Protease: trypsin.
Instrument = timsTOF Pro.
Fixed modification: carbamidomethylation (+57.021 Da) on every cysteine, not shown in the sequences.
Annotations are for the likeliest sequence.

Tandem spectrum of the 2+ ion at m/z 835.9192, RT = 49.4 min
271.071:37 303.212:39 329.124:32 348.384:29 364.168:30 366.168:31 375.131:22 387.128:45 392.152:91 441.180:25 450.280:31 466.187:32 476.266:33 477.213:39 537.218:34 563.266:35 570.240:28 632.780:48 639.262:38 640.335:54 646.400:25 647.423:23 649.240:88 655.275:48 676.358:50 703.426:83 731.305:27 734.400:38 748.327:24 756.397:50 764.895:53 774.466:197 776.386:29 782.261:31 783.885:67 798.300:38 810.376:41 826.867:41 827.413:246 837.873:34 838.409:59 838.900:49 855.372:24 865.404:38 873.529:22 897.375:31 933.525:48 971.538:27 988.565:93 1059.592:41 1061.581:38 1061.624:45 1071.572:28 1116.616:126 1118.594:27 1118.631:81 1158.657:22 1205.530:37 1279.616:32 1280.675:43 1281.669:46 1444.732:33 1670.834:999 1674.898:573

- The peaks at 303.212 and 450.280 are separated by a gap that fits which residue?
  The match is phenylalanine (F): gap 147.068, residue mass 147.068.

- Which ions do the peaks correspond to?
  303.21 y2; 450.28 y3; 646.40 y5; 703.43 y6; 774.47 y7; 873.53 y8; 988.57 y9; 1059.59 y10; 1116.62 y11; 640.34 y12^2; 392.15 b3; 798.30 b7; 897.38 b8; 971.54 y9-17; 375.13 b3-17; 537.22 b4-18; 364.17 a3; 827.41 p-17^2; 1670.83 p

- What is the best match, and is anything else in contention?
  NNYYGADVAGPVFKR (very high, 99%)

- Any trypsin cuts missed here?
  The sequence shows 1: after K14.

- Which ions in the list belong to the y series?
  y2, y3, y5, y6, y7, y8, y9, y10, y11 and y12.